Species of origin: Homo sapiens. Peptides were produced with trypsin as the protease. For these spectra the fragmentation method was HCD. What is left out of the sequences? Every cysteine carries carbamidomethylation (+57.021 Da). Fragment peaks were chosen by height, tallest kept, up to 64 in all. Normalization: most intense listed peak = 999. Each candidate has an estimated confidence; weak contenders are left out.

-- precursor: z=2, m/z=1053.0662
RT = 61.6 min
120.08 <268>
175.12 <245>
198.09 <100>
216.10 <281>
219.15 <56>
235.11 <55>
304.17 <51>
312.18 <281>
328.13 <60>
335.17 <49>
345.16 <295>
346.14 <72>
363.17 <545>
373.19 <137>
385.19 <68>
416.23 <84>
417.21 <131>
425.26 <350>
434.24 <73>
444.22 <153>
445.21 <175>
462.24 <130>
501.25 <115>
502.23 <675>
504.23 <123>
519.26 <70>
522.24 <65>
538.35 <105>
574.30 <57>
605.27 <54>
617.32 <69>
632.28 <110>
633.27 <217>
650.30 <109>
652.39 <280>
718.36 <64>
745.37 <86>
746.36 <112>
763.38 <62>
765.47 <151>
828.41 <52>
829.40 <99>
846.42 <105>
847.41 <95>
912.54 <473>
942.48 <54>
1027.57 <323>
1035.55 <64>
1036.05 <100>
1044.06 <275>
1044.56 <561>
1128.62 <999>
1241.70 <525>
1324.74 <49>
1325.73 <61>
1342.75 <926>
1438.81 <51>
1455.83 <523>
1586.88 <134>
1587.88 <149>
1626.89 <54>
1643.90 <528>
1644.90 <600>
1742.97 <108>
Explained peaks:
  175.12 y1 +R
  312.18 y2 +H
  425.26 y3 +L
  538.35 y4 +I
  652.39 y5 +N
  765.47 y6 +I
  912.54 y7 +F
  1027.57 y8 +D
  1128.62 y9 +T
  1241.70 y10 +I
  1342.75 y11 +T
  1455.83 y12 +L
  1586.88 y13 +M
  1643.90 y14 +G
  1742.97 y15 +V
  216.10 b2 +QS
  363.17 b3 +F
  462.24 b4 +V
  519.26 b5 +G
  650.30 b6 +M
  763.38 b7 +L
  1324.74 y11-H2O
  1325.73 y11-NH3
  1438.81 y12-NH3
  198.09 b2-H2O
  345.16 b3-H2O
  346.14 b3-NH3
  444.22 b4-H2O
  445.21 b4-NH3
  501.25 b5-H2O
  502.23 b5-NH3
  632.28 b6-H2O
  633.27 b6-NH3
  745.37 b7-H2O
  746.36 b7-NH3
  846.42 b8-H2O
  847.41 b8-NH3
  335.17 a3
  434.24 a4
  1044.06 precursor-H2O++
  1044.56 precursor-NH3++
  235.11 internal-SF
  304.17 internal-FVG
  120.08 F immonium
  1587.88 y13 isotope
  1644.90 y14 isotope
Leading candidate: QSFVGMLTITDFINILHR (prob. 0.99)
PTMs: none
Monoisotopic mass: 2104.1139 Da
Mass error: +1.9 ppm
Cleavages seen: 16 of 17
Measured neutral mass: 2104.118 Da